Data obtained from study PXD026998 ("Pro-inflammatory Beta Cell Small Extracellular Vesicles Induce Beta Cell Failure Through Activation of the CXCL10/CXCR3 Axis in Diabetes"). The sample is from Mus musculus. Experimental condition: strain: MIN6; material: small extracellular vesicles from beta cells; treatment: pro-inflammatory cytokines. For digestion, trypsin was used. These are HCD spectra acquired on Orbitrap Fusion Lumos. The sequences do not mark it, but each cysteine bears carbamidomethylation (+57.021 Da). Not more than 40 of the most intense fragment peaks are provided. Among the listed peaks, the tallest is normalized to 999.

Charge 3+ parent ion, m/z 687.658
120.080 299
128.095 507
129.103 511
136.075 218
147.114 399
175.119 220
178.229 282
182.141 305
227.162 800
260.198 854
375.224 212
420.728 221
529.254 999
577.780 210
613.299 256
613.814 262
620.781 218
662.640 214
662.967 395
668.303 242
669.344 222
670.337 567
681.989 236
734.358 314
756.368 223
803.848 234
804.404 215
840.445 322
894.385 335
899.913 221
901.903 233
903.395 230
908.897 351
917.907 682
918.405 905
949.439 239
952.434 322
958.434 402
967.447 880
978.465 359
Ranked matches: {"KVLDSFCEGLKQLDDLK with an iron(III) ion in place of three protons (+52.911 Da) (unlocalised)": 0.40, "none of these": 0.60}
Labelled peaks: 120.080: immonium F, 129.103: y1-H2O, 147.114: y1, 260.198: y2, 375.224: y3, 681.989: parent-NH3+++, 908.897: y15-NH3++, 958.434: y16-NH3++